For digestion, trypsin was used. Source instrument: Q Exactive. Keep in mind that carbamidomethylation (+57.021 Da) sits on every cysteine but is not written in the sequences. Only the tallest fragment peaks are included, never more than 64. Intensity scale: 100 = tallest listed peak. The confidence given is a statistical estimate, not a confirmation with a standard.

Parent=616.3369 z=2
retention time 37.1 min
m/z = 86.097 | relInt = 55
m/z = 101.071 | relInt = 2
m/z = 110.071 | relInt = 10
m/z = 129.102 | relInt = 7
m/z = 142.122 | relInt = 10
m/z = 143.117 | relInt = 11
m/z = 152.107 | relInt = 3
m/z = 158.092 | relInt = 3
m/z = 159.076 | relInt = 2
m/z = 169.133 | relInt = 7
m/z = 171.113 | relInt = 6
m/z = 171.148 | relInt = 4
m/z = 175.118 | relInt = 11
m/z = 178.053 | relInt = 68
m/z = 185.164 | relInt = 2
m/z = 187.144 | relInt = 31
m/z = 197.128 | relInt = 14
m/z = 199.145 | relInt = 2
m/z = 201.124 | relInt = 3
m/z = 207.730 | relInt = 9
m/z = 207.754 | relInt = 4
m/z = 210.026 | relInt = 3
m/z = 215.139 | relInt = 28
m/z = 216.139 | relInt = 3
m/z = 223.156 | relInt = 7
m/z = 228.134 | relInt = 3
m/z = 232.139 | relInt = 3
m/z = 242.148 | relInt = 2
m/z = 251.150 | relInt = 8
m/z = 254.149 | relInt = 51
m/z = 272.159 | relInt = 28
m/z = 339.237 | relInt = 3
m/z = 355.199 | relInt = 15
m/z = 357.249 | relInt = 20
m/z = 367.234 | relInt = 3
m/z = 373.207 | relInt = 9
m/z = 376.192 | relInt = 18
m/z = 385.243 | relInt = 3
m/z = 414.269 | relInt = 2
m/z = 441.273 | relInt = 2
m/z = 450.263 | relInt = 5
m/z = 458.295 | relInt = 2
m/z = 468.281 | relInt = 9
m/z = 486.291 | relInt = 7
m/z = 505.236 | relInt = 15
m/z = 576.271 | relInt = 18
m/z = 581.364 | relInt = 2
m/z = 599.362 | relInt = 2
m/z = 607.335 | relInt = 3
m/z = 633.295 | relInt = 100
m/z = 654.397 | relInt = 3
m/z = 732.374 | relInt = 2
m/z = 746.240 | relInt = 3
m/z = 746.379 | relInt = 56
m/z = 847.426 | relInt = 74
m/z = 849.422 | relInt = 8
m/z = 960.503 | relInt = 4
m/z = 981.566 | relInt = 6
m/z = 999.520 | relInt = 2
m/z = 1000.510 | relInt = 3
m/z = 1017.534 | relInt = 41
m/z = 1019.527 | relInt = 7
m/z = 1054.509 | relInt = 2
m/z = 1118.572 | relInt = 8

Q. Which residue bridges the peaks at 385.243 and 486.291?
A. Observed difference: 101.048. Matching residue: threonine (T). Residue mass: 101.048.

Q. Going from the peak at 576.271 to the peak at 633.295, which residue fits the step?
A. Difference 57.024, in line with glycine (G) (residue mass 57.021).

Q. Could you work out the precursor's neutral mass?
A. The m/z less the proton mass (1.00728), all multiplied by 2, is 1230.659 Da.

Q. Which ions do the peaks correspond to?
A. 86.097 = imm. L/I | 143.117 = internal GL-CO | 158.092 = y(1)-NH3+ | 159.076 = internal TG | 171.113 = internal GL | 175.118 = y(1)+ | 187.144 = a(2)+ | 197.128 = b(2)-H2O+ | 215.139 = b(2)+ | 232.139 = y(2)+ | 242.148 = internal LGA | 254.149 = b(3)-H2O+ | 272.159 = b(3)+ | 357.249 = a(4)+ | 367.234 = b(4)-H2O+ | 373.207 = internal TGLT | 376.192 = y(4)+ | 385.243 = b(4)+ | 458.295 = a(5)+ | 468.281 = b(5)-H2O+ | 486.291 = b(5)+ | 505.236 = y(5)+ | 576.271 = y(6)+ | 581.364 = b(6)-H2O+ | 607.335 = p-H2O++ | 633.295 = y(7)+ | 746.379 = y(8)+ | 847.426 = y(9)+ | 960.503 = y(10)+ | 999.520 = y(11)-H2O+ | 1000.510 = y(11)-NH3+ | 1017.534 = y(11)+ | 1118.572 = y(12)+

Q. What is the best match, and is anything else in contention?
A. LTGLTLGAEGSGR
Conf.: 99%

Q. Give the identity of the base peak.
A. The ion y(7)+ gives the peak at m/z 633.295; it corresponds to the last 7 residues (GAEGSGR), charge 1+.

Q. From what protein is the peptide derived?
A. Sugar ABC transporter ATPase (RAM_04370, A0A9R0NRN0), residues 270 to 282.

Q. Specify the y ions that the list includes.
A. y1, y2, y4, y5, y6, y7, y8, y9, y10, y11 and y12.